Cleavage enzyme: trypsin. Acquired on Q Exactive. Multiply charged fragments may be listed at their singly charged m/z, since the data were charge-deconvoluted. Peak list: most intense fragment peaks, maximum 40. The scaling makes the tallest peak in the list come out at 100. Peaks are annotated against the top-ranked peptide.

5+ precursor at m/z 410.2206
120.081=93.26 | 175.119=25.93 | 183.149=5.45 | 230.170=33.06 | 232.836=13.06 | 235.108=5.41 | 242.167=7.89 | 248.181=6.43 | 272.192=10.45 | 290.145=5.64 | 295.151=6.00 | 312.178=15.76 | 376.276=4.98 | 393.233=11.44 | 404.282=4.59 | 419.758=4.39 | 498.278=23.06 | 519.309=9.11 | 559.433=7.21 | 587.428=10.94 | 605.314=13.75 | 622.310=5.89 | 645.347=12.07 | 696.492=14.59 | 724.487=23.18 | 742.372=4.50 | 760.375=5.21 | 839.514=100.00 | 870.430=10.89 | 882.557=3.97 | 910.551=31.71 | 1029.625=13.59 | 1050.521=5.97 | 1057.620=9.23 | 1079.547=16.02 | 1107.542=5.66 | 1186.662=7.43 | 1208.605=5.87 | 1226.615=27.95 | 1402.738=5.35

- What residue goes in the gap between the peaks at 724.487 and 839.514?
  That is a gap of 115.027, so it matches aspartate (D) (residue mass 115.027).

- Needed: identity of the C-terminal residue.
  It is arginine (R).

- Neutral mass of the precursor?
  2046.067 Da, i.e. (m/z − 1.00728) × 5.

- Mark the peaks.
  {"175.119": "y1 +R", "312.178": "y2 +H", "498.278": "y4 +SV", "645.347": "y5 +F", "760.375": "y6 +D", "587.428": "b1 +[TMT6plex]-K[TMT6plex]", "724.487": "b2 +H", "242.167": "b2(3+)", "839.514": "b3 +D", "910.551": "b4 +A", "1057.620": "b5 +F", "1186.662": "b6 +E", "1402.738": "b8 +TD", "295.151": "y2-NH3", "393.233": "y3-H2O", "559.433": "a1", "696.492": "a2", "882.557": "a4", "1029.625": "a5", "235.108": "internal-FS", "120.081": "imm. F", "230.170": "tag ion"}

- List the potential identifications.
  [TMT6plex]-K[TMT6plex]HDAFETDFSVHR
Confidence: very high, 99%
Other candidates: n/a